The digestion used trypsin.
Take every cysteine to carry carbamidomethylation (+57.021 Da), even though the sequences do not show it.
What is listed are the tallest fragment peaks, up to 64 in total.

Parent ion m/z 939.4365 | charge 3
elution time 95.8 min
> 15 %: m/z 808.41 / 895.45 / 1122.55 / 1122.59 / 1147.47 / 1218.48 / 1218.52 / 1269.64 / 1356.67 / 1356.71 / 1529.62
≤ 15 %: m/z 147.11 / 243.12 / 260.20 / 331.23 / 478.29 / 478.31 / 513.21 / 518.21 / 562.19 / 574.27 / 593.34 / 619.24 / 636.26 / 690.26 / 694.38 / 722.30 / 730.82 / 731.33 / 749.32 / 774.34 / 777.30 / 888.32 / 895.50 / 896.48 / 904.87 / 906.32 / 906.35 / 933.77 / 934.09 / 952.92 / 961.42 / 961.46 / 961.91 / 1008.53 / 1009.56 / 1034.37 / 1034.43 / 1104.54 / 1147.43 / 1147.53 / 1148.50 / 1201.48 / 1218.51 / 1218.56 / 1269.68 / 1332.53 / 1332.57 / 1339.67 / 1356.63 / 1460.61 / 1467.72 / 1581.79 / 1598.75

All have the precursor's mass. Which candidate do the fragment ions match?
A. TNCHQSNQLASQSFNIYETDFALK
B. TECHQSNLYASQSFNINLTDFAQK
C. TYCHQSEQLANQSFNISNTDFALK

TYCHQSEQLANQSFNISNTDFALK, listed as C.

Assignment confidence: 0.99
Explained peaks:
147.11 → y1
260.20 → y2
331.23 → y3
478.29 → y4
593.34 → y5
690.26 → b5
694.38 → y6
722.30 → b12-NH3^2+
730.82 → b12^2+
774.34 → b13^2+
777.30 → b6
808.41 → y7
888.32 → b7-H2O
895.45 → y8
904.87 → b15^2+
906.35 → b7
933.77 → precursor-NH3^3+
952.92 → b16-NH3^2+
961.42 → b16^2+
1008.53 → y9
1122.59 → y10
1147.47 → b9
1201.48 → b10-NH3
1218.52 → b10
1269.64 → y11
1332.57 → b11
1339.67 → y12-NH3
1356.67 → y12
1460.61 → b12
1467.72 → y13-NH3
1529.62 → b13-H2O
1598.75 → y14